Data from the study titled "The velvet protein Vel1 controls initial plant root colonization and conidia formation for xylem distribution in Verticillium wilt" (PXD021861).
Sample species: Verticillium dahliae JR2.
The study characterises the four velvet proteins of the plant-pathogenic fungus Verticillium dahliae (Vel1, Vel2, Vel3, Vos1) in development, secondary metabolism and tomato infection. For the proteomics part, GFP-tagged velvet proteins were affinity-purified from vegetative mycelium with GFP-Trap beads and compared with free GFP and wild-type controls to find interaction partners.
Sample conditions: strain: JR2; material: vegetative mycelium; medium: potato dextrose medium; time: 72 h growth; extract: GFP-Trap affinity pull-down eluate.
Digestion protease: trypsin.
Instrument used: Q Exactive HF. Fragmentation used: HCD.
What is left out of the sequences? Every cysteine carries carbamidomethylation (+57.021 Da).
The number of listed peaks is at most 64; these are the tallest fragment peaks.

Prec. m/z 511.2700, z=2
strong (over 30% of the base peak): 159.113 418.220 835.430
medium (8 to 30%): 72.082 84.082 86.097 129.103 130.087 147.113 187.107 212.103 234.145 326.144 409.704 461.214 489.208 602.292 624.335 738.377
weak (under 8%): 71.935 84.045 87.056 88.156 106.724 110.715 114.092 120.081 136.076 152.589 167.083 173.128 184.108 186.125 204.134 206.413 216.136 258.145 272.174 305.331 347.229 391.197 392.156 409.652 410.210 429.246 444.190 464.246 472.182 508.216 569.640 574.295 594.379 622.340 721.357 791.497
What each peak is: imm(V) = 72.082, imm(K-NH3) = 84.082, imm(L/I) = 86.097, imm(N) = 87.056, y1-H2O = 129.103, y1-NH3 = 130.087, imm(Y) = 136.076, y1 = 147.113, a2 = 159.113, internal PN-CO = 184.108, b2 = 187.107, internal PN = 212.103, y2-H2O = 216.136, y2 = 234.145, internal PNN = 326.144, y3 = 347.229, internal NYI = 391.197, internal NNY = 392.156, y7-NH3++ = 409.704, y7++ = 418.220, internal PNNY = 489.208, internal PNNYI = 602.292, y5 = 624.335, y6-NH3 = 721.357, y6 = 738.377, y7 = 835.430
Suggested sequence: SVPNNYISK - 0.99
Error: +1.4 ppm
Cleavages seen: 6 of 8
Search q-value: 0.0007
Measured neutral mass: 1020.525 Da